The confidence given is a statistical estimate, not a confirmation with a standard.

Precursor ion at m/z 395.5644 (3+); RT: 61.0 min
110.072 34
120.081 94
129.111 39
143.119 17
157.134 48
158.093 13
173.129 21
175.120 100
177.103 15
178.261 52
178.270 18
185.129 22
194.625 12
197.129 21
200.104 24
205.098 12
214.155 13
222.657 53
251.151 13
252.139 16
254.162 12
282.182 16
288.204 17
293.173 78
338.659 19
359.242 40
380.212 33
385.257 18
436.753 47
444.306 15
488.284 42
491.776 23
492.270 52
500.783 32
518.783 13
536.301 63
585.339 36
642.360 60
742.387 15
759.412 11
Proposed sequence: LAQLAEDIRR (firm, 99%)
PTMs: none
Molecular formula: C50H89N17O16
Error: +3.4 ppm
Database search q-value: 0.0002
Taxon: Rhizobium etli
Assigned peaks: a2 (157.13) | y1-NH3 (158.09) | y1 (175.12) | b2 (185.13) | int. AQ (200.10) | y3^2+ (222.66) | y6^2+ (380.21) | y7^2+ (436.75) | y3 (444.31) | y8-H2O^2+ (491.78) | y8-NH3^2+ (492.27) | y8^2+ (500.78) | y9^2+ (536.30) | y6-NH3 (742.39) | y6 (759.41)

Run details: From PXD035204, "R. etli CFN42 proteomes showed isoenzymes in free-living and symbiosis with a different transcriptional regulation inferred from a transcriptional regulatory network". The biological material was derived from Rhizobium etli CFN 42. Conditions of this sample: strain: CFN42; material: bacteroids from root nodules; setting: symbiosis with Phaseolus vulgaris; time: 18 days post-inoculation. Enzymatic digestion was performed using trypsin. Data were collected with HCD fragmentation on LTQ.